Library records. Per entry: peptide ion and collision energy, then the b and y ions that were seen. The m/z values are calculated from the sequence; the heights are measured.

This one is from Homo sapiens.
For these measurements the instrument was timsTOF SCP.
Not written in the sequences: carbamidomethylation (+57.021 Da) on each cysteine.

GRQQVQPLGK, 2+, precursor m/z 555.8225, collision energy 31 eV
342.188 70 b3
414.271 40 y4
470.247 100 b4
542.330 70 y5
697.374 92 b6
907.511 23 b8
964.532 63 b9

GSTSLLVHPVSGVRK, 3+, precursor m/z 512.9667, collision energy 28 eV
333.140 28 b4
371.732 29 y7++
440.262 80 y8++
446.225 31 b5
459.304 23 y4
489.796 29 y9++
546.336 84 y5
546.338 38 y10++
602.880 100 y11++
645.404 12 y6
646.396 64 y12++
696.920 45 y13++
742.457 50 y7
795.436 23 b8
879.516 16 y8
978.584 23 y9
991.557 15 b10

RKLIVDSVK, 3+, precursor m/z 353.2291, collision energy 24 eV
285.203 6 b2
333.213 78 y3
363.237 100 b6++
398.287 40 b3
448.240 62 y4
511.371 46 b4
547.309 62 y5
610.440 41 b5
660.393 58 y6
725.467 60 b6

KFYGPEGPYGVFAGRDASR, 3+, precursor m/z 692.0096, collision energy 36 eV
276.171 30 b2
439.234 28 b3
440.225 37 y8++
496.255 39 b4
520.248 51 b9++
598.293 28 b11++
648.328 40 y12++
676.839 35 y13++
789.887 28 y15++
818.397 100 y16++
899.929 38 y17++

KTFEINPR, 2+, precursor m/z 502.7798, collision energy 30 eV
230.150 27 b2
272.172 51 y2
377.218 17 b3
386.215 42 y3
499.299 61 y4
506.261 34 b4
619.345 25 b5
628.341 73 y5
733.388 12 b6
775.410 100 y6
876.457 83 y7

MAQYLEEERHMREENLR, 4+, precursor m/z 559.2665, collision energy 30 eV
331.143 18 b3
542.769 59 y8++
620.820 100 y9++
660.331 62 y5
685.341 82 y10++
814.384 52 y12++
870.926 66 y13++
1016.487 70 y15++

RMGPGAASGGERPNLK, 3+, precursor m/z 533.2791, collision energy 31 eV
260.197 24 y2
285.644 20 b6++
288.149 21 b2
314.200 15 y5++
321.163 13 b7++
345.170 29 b3
364.679 21 b8++
374.240 20 y3
393.190 21 b9++
407.233 16 y7++
435.743 20 y8++
442.223 20 b4
471.293 17 y4
479.259 41 y9++
499.245 100 b5
514.778 24 y10++
550.296 16 y11++
564.272 15 b12++
570.282 82 b6
612.799 20 b13++
627.333 16 y13++
627.394 17 y5
641.319 71 b7
655.844 17 y14++
669.820 60 b14++
721.364 12 y15++
726.362 27 b15++
728.351 19 b8
756.436 4 y6
785.372 10 b9
813.458 5 y7
842.394 2 b10
870.479 29 y8
957.511 27 y9
971.436 13 b11
1028.548 12 y10
1156.607 9 y12

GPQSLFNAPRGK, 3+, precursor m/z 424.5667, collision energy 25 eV
264.666 29 y5++
370.172 24 b4
395.222 56 y7++
451.764 20 y8++
457.288 100 y4
483.256 31 b5
495.280 36 y9++
528.325 29 y5
559.309 25 y10++
563.294 35 b11++
607.836 36 y11++
630.325 22 b6
642.368 30 y6
744.367 20 b7
789.437 46 y7
902.521 18 y8
989.553 20 y9

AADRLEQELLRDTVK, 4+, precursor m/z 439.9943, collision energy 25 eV
347.229 93 y3
414.210 89 b4
422.766 85 y7++
462.256 95 y4
551.317 100 y9++
618.357 71 y5
656.336 64 b6
756.394 87 b13++
844.525 68 y7

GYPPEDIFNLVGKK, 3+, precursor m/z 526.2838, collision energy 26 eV
221.092 70 b2
332.229 100 y3
431.298 78 y4
459.792 76 y8++
544.382 57 y5
630.353 72 y11++
658.425 50 y6
678.880 58 y12++
805.493 34 y7
1162.647 18 y10